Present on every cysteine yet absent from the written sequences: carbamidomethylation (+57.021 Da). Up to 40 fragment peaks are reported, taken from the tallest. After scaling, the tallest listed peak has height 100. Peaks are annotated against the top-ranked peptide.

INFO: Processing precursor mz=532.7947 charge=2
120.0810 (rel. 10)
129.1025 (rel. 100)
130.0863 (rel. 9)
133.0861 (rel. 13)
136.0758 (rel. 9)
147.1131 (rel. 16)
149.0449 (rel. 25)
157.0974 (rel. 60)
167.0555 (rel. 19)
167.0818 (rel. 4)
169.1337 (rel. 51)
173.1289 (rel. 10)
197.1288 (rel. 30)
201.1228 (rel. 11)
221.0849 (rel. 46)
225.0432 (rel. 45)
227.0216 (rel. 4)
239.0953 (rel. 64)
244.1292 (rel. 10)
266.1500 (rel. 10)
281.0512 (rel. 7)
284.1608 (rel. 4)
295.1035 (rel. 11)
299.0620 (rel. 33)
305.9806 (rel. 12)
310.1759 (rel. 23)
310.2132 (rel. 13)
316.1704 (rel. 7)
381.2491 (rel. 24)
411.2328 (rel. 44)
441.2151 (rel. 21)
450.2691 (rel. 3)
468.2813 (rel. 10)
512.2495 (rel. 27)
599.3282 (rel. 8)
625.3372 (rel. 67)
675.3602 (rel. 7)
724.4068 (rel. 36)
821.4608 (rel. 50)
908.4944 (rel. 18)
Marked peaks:
m/z 147.11: y1+ +K
m/z 310.18: y2+ +Y
m/z 441.22: y3+ +M
m/z 512.25: y4+ +A
m/z 625.34: y5+ +L
m/z 724.41: y6+ +V
m/z 821.46: y7+ +P
m/z 411.23: y7++
m/z 908.49: y8+ +S
m/z 157.10: b1+ +(carb)-L
m/z 244.13: b2+ +S
m/z 130.09: y1-NH3+
m/z 129.10: a1+
m/z 169.13: int. PV-CO
m/z 197.13: int. PV
m/z 266.15: int. SPV-H2O
m/z 284.16: int. SPV
m/z 310.21: int. PVL
m/z 316.17: int. LAM
m/z 381.25: int. PVLA
m/z 136.08: immonium Y
Best match: (carb)-LSPVLAMYK
Est. probability: 90%
Molecular formula: C49H81N11O13S
Theoretical neutral mass: 1063.5736 Da
Backbone bonds with an ion: 8 of 8
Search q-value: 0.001
Residues the ladder does not order: none

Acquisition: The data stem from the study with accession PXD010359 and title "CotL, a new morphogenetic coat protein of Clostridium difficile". Species sampled: Clostridioides difficile 630. Sample details: strain: 630; material: spores; extract: total spore proteins, urea 8 M. Proteins were proteolysed with trypsin. MS instrument: Q Exactive HF | fragmentation: HCD.